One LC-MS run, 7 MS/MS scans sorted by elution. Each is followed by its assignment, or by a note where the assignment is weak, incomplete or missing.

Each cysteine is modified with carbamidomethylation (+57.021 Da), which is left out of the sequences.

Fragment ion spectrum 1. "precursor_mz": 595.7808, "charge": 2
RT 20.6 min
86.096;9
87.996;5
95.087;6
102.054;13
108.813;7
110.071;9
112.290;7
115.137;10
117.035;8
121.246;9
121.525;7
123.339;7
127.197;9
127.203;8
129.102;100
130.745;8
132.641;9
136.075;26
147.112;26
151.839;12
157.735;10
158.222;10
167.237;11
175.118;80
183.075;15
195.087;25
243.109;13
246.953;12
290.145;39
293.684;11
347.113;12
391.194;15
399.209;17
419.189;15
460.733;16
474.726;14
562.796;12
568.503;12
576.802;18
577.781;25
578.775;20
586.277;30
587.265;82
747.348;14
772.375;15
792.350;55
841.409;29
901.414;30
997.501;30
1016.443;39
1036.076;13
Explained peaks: 175.118 [y1]; 290.145 [y2]; 419.189 [y3]; 792.350 [y6]; 474.726 [y7++]; 243.109 [b2]; 399.209 [b3]; 772.375 [b6]; 901.414 [b7]; 1016.443 [b8]; 587.265 [parent-NH3++]; 102.054 [E immonium]
Ranking:
#1 NQRPFEEDR (prob. 0.98)
Intensity explained: 40%
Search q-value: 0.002

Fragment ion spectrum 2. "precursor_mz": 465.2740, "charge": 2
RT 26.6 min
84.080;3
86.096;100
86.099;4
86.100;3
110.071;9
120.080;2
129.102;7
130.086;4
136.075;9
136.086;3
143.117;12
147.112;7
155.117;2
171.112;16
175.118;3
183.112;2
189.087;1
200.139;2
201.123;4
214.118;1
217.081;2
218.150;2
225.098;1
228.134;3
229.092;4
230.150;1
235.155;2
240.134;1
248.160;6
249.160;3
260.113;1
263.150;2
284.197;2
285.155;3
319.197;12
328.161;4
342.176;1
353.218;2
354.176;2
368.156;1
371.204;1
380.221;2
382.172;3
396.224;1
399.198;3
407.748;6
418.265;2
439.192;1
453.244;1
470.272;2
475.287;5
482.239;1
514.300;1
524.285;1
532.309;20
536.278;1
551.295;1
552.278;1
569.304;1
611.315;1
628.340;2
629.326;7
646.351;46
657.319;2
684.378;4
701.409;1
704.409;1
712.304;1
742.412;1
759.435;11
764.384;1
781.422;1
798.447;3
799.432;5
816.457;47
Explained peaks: 147.112 [y1]; 248.160 [y2]; 319.197 [y3]; 418.265 [y4]; 475.287 [y5]; 532.309 [y6]; 646.351 [y7]; 759.435 [y8]; 380.221 [y8++]; 816.457 [y9]; 171.112 [b2]; 284.197 [b3]; 129.102 [y1-H2O]; 130.086 [y1-NH3]; 230.150 [y2-H2O]; 514.300 [y6-H2O]; 628.340 [y7-H2O]; 629.326 [y7-NH3]; 742.412 [y8-NH3]; 798.447 [y9-H2O]; 799.432 [y9-NH3]; 143.117 [a2]; 200.139 [internal IN-CO]; 214.118 [internal GGV]; 228.134 [internal IN]; 229.092 [internal NGG]; 285.155 [internal GIN]; 328.161 [internal NGGV]; 342.176 [internal GING]; 84.080 [K-NH3 immonium]; 86.096 [L/I immonium]
Ranking:
#1 IGINGGVATK (prob. 0.99)
Intensity explained: 78%
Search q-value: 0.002

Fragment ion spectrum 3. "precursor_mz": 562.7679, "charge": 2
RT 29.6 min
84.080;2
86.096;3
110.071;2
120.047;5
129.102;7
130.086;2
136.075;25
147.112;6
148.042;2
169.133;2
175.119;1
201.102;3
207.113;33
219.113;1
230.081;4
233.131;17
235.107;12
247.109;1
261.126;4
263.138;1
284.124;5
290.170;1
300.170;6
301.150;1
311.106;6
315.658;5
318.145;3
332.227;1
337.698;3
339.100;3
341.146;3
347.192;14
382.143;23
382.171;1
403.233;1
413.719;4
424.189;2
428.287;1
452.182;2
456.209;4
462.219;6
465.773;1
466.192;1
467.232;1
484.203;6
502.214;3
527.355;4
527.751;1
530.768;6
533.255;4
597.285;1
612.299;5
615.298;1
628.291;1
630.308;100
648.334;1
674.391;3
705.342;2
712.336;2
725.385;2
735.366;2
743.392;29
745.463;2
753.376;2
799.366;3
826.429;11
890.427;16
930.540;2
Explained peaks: 147.112 [y1]; 290.170 [y2]; 347.192 [y3]; 462.219 [y4]; 533.255 [y5]; 630.308 [y6]; 315.658 [y6++]; 743.392 [y7]; 890.427 [y8]; 235.107 [b2]; 382.143 [b3]; 129.102 [y1-H2O]; 130.086 [y1-NH3]; 612.299 [y6-H2O]; 725.385 [y7-H2O]; 826.429 [y8-CH4SO]; 318.145 [b3-CH4SO]; 207.113 [a2]; 530.768 [parent-CH4SO++]; 233.131 [internal M(+15.99)I-CO]; 261.126 [internal M(+15.99)I]; 284.124 [internal PAD]; 311.106 [internal YM(+15.99)]; 341.146 [internal PADG]; 424.189 [internal YM(+15.99)I]; 484.203 [internal PADGE(+14.02)]; 84.080 [K-NH3 immonium]; 86.096 [L/I immonium]; 136.075 [Y immonium]
Ranking:
#1 AYM(+15.99)IPADGE(+14.02)K (prob. 0.90)
Intensity explained: 81%
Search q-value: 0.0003

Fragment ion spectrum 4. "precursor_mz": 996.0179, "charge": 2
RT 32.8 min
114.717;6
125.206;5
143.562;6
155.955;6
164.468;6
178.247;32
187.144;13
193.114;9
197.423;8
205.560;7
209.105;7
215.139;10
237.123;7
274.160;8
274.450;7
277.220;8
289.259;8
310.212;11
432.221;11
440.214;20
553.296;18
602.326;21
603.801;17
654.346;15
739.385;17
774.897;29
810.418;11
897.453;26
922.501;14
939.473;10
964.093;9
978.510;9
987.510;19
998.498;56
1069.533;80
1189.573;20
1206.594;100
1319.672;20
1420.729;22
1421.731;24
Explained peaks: 432.221 [y3]; 602.326 [y5]; 739.385 [y6]; 810.418 [y7]; 897.453 [y8]; 998.498 [y9]; 1069.533 [y10]; 1206.594 [y11]; 603.801 [y11++]; 1319.672 [y12]; 1420.729 [y13]; 774.897 [y15++]; 939.473 [y18++]; 215.139 [b2]; 922.501 [b9]; 1189.573 [y11-NH3]; 310.212 [b3-H2O]; 553.296 [b6-H2O]; 654.346 [b7-H2O]; 187.144 [a2]; 987.510 [parent-NH3++]; 209.105 [internal HA]; 1421.731 [y13 13C]
Ranking:
#1 LTLDGATIHATSAHGLE(+14.02)NR (prob. 0.85)
#2 none of these (prob. 0.15)
Intensity explained: 78%
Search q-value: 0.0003

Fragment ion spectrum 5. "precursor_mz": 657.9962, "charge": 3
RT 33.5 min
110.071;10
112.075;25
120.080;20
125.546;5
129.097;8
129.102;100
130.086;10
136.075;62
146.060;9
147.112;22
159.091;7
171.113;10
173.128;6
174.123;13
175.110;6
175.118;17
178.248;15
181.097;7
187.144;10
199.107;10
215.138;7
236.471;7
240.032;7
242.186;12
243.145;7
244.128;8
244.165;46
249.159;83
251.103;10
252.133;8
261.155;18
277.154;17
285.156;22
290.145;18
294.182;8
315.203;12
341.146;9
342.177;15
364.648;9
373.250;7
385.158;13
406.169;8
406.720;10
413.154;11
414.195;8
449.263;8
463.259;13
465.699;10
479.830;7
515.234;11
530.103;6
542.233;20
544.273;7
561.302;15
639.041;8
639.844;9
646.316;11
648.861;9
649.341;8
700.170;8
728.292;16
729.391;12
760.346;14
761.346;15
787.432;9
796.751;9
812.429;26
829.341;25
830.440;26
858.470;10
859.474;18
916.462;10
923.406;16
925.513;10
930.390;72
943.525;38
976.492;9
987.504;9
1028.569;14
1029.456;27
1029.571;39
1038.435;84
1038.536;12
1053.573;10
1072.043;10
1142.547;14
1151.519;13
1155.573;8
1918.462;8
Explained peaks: none made
Ranking: unidentified

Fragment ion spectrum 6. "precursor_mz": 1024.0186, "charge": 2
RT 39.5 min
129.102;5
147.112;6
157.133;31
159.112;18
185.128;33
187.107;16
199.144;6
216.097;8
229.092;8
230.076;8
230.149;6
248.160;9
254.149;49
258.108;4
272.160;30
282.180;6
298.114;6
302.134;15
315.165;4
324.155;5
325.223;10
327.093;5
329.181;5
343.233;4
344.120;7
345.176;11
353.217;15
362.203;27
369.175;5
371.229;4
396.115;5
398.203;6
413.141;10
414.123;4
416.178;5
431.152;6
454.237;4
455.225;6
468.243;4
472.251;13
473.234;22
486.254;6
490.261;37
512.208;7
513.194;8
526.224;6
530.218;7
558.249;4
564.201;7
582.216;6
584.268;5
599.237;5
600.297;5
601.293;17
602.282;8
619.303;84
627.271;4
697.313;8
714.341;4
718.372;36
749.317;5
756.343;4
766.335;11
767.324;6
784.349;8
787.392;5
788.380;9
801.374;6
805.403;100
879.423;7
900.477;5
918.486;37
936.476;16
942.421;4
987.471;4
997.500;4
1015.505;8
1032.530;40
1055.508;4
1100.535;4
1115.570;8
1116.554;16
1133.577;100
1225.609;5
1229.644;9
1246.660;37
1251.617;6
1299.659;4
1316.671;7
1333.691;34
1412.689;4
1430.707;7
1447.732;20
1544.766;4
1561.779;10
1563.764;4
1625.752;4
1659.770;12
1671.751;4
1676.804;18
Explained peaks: 147.112 [y1]; 248.160 [y2]; 362.203 [y3]; 490.261 [y4]; 619.303 [y5]; 718.372 [y6]; 805.403 [y7]; 918.486 [y8]; 1032.530 [y9]; 1133.577 [y10]; 1246.660 [y11]; 1333.691 [y12]; 1447.732 [y13]; 1561.779 [y14]; 1676.804 [y15]; 185.128 [b2]; 272.160 [b3]; 371.229 [b4]; 486.254 [b5]; 600.297 [b6]; 714.341 [b7]; 801.374 [b8]; 1015.505 [b10]; 129.102 [y1-H2O]; 230.149 [y2-H2O]; 345.176 [y3-NH3]; 472.251 [y4-H2O]; 473.234 [y4-NH3]; 601.293 [y5-H2O]; 602.282 [y5-NH3]; 787.392 [y7-H2O]; 788.380 [y7-NH3]; 900.477 [y8-H2O]; 1115.570 [y10-H2O]; 1116.554 [y10-NH3]; 1229.644 [y11-NH3]; 1316.671 [y12-NH3]; 1430.707 [y13-NH3]; 1659.770 [y15-NH3]; 254.149 [b3-H2O]; 353.217 [b4-H2O]; 468.243 [b5-H2O]; 697.313 [b7-NH3]; 784.349 [b8-NH3]; 997.500 [b10-H2O]; 1225.609 [b12-NH3]; 157.133 [a2]; 343.233 [a4]; 159.112 [internal SV-CO]; 187.107 [internal SV]; 216.097 [internal TN]; 229.092 [internal NN]; 230.076 [internal DN]; 258.108 [internal EQ]; 302.134 [internal SVD]; 315.165 [internal NSI]; 329.181 [internal ITN]; 344.120 [internal DNN]; 416.178 [internal SVDN]; 431.152 [internal DNNS]
Ranking:
#1 ALSVDNNSITNLSVEQNTK (prob. 0.75)
#2 none of these (prob. 0.25)

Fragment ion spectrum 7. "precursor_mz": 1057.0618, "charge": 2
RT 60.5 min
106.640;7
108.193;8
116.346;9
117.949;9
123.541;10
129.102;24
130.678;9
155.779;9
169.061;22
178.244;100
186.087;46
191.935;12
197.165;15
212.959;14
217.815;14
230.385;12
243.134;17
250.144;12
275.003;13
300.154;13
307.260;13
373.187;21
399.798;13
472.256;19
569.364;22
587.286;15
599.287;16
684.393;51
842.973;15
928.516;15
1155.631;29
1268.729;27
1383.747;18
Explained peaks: 569.364 [b5]; 684.393 [b6]; 928.516 [b8]; 1155.631 [b10]; 1268.729 [b11]; 1383.747 [b12]; 243.134 [y2-NH3]; 300.154 [y3-NH3]; 373.187 [internal PFQ]; 472.256 [internal PFQV]
Ranking:
#1 KILDVDPFQVLDQEGVGQL (prob. 0.90)
Intensity explained: 36%
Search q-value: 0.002

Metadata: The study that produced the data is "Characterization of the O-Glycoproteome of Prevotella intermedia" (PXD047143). The origin of the sample is Prevotella intermedia ATCC 25611 = DSM 20706. Cells lysed and fractionated; SDS-PAGE into 12 gel segments, in-gel trypsin digestion; Dionex UHPLC with Orbitrap Fusion Lumos, FAIMS, HCD/CID/ETD/EThcD. Conditions of this sample: strain: ATCC 25611. Cleavage enzyme: trypsin. The instrument was Orbitrap Fusion Lumos.